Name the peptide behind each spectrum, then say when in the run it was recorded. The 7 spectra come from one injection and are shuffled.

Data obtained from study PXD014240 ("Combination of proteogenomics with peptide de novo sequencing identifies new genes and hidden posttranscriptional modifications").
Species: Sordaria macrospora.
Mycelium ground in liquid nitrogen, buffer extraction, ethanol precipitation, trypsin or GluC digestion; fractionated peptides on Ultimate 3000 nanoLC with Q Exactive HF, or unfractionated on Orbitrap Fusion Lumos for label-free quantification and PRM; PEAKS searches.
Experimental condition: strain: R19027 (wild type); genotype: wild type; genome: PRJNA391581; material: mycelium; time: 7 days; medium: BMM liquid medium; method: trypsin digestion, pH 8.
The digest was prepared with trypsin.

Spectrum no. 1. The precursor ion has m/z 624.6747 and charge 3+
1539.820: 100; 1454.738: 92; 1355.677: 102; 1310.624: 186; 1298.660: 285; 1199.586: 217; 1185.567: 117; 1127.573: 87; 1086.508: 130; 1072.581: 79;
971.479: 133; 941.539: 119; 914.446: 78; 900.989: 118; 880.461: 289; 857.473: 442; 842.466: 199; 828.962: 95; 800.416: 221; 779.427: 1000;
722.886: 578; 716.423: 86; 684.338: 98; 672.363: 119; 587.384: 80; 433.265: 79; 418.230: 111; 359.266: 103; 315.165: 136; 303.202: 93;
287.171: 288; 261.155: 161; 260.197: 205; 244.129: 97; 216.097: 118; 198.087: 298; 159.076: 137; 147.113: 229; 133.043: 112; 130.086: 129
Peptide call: ASGVLSERENIEVEVIK (prob. 0.99)
Peak annotations:
  130.09 y1-NH3
  147.11 y1
  159.08 b2
  198.09 b3-H2O
  216.10 b3
  244.13 internal SGV
  260.20 y2
  287.17 a4
  315.17 b4
  359.27 y3
  684.34 b13-NH3++
  716.42 y6
  722.89 y12++
  779.43 y13++
  828.96 y14++
  857.47 y15++
  900.99 y16++
  1072.58 y9
Eluted at 46.9 min

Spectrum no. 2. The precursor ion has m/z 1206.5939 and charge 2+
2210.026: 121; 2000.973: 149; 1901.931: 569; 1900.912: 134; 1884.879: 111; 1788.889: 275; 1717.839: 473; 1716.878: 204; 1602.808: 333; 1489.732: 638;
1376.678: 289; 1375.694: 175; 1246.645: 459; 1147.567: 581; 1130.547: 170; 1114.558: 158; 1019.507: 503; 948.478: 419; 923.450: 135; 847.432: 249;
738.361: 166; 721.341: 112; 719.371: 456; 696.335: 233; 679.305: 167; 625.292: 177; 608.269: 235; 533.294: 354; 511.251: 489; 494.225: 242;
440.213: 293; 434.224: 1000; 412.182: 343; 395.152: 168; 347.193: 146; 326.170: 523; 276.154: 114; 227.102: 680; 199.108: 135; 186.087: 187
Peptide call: ANPEVNANLNEVQATQWVSAEK (prob. 0.99)
Peak annotations:
  186.09 b2
  199.11 internal PE-CO
  227.10 internal PE
  276.15 y2
  326.17 internal PEV
  347.19 y3
  395.15 b4-NH3
  412.18 b4
  434.22 y4
  440.21 internal NPEV
  494.23 b5-NH3
  511.25 b5
  533.29 y5
  608.27 b6-NH3
  625.29 b6
  679.31 b7-NH3
  696.34 b7
  719.37 y6
  847.43 y7
  923.45 b9
  948.48 y8
  1019.51 y9
  1130.55 y10-NH3
  1147.57 y10
  1246.65 y11
  1375.69 y12
  1489.73 y13
  1602.81 y14
  1716.88 y15
  1884.88 y17-NH3
  1901.93 y17
  2000.97 y18
Eluted at 60.5 min

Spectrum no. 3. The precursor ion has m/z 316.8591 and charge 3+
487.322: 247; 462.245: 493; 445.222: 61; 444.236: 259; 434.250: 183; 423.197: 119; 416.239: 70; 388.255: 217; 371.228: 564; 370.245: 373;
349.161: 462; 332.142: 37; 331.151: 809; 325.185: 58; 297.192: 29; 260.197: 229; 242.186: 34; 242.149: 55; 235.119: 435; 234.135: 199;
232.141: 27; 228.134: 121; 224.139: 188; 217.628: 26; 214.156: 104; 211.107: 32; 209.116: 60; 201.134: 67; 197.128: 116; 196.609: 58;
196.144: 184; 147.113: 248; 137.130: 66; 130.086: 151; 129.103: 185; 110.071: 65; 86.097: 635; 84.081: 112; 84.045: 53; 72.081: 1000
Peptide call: HPNIVQLK (prob. 0.99)
Peak annotations:
  72.08 immonium V
  84.05 immonium Q-NH3
  84.08 immonium K-NH3
  86.10 immonium L/I
  110.07 immonium H
  129.10 y1-H2O
  130.09 y1-NH3
  147.11 y1
  214.16 internal QL-CO
  228.13 internal NI
  235.12 b2
  242.15 internal QL
  242.19 y2-H2O
  260.20 y2
  325.19 internal PNI
  331.15 b3-H2O
  349.16 b3
  370.25 y3-H2O
  371.23 y3-NH3
  388.26 y3
  434.25 a4
  444.24 b4-H2O
  445.22 b4-NH3
  462.25 b4
  487.32 y4
Eluted at 15.4 min

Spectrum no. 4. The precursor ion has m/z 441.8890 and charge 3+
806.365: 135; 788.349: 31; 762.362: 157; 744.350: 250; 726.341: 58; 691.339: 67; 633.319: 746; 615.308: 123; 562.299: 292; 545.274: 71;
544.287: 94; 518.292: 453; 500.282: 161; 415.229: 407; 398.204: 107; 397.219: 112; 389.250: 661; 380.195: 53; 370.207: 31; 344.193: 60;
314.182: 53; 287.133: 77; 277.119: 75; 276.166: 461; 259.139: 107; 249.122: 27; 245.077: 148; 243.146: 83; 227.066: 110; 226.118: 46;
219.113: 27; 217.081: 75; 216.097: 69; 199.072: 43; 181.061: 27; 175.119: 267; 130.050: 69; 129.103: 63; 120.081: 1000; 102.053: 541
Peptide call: KNTAFEDELTR (prob. 0.99)
Peak annotations:
  120.08 immonium F
  175.12 y1
  216.10 internal NT
  217.08 internal ED-CO
  219.11 internal AF
  226.12 b2-NH3
  227.07 internal ED-H2O
  243.15 b2
  245.08 internal ED
  249.12 internal FE-CO
  259.14 y2-NH3
  276.17 y2
  277.12 internal FE
  287.13 internal NTA
  344.19 b3
  389.25 y3
  397.22 b4-H2O
  398.20 b4-NH3
  415.23 b4
  500.28 y4-H2O
  518.29 y4
  544.29 b5-H2O
  545.27 b5-NH3
  562.30 b5
  615.31 y5-H2O
  633.32 y5
  691.34 b6
  744.35 y6-H2O
  762.36 y6
  788.35 b7-H2O
  806.37 b7
Eluted at 21.3 min

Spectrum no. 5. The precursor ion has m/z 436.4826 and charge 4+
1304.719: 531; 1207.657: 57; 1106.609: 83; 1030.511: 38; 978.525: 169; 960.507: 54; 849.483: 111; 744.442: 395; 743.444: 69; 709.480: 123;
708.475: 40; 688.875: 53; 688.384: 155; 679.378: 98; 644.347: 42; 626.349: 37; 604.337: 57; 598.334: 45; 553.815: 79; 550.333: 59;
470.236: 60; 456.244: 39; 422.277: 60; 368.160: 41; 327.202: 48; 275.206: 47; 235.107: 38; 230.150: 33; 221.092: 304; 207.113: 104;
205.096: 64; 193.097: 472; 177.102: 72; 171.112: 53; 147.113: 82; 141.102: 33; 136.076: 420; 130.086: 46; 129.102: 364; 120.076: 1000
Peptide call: FGYAPTKEGLEQFKK (prob. 0.99)
Peak annotations:
  129.10 y1-H2O
  130.09 y1-NH3
  136.08 immonium Y
  147.11 y1
  171.11 internal GL
  177.10 a2
  193.10 internal GY-CO
  205.10 b2
  207.11 internal YA-CO
  221.09 internal GY
  230.15 internal TK
  235.11 internal YA
  275.21 y2
  327.20 internal PTK
  368.16 b3
  422.28 y3
  456.24 internal PTKE
  550.33 y4
  553.82 y9++
  604.34 y10++
  626.35 internal PTKEGL
  644.35 y11-NH3++
  679.38 y5
  688.38 y12++
  849.48 y7
  960.51 y8-H2O
  978.53 y8
  1106.61 y9
  1207.66 y10
  1304.72 y11
Eluted at 32.7 min

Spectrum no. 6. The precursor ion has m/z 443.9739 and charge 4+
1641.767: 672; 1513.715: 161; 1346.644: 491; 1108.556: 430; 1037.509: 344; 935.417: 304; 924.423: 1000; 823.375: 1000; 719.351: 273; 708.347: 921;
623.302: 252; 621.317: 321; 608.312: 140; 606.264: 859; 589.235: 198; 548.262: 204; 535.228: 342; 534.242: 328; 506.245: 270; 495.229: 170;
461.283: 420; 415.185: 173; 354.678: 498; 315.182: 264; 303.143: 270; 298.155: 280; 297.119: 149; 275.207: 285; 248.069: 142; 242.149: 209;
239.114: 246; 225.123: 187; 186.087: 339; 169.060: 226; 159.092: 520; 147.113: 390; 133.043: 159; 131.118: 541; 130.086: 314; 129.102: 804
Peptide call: IQGQTHALTDSC[+57.0215]WKK (prob. 0.99)
Peak annotations:
  129.10 y1-H2O
  130.09 y1-NH3
  133.04 immonium C(cam)
  147.11 y1
  159.09 immonium W
  186.09 internal QG
  225.12 b2-NH3
  239.11 internal TH
  242.15 b2
  248.07 internal SC[+57.0215]
  275.21 y2
  315.18 internal WK
  354.68 y5++
  461.28 y3
  621.32 y4
  623.30 y10++
  708.35 y5
  719.35 b7-NH3
  823.38 y6
  924.42 y7
  1037.51 y8
  1346.64 y11
  1513.72 y13-H2O
  1641.77 y14-H2O
Eluted at 15.0 min

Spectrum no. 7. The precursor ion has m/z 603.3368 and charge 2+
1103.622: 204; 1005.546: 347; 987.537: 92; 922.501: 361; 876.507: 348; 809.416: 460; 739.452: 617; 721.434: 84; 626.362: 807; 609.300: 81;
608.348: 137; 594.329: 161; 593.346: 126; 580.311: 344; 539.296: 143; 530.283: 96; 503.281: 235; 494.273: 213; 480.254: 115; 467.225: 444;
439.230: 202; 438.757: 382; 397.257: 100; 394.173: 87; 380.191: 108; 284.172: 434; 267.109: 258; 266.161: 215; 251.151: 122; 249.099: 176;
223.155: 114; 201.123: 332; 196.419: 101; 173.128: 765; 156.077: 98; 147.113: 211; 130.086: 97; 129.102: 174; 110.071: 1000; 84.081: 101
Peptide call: TVEHISAALHK (prob. 0.99)
Peak annotations:
  84.08 immonium K-NH3
  110.07 immonium H
  129.10 y1-H2O
  130.09 y1-NH3
  147.11 y1
  173.13 a2
  201.12 b2
  223.16 internal HI-CO
  249.10 internal EH-H2O
  251.15 internal HI
  266.16 y2-H2O
  267.11 internal EH
  284.17 y2
  380.19 internal EHI
  397.26 y3
  438.76 y8++
  439.23 a4
  467.23 b4
  494.27 y9-H2O++
  503.28 y9++
  530.28 b10++
  580.31 b5
  594.33 precursor-H2O++
  608.35 y6-H2O
  626.36 y6
  721.43 y7-H2O
  739.45 y7
  809.42 b8
  876.51 y8
  922.50 b9
  987.54 y9-H2O
  1005.55 y9
Eluted at 9.8 min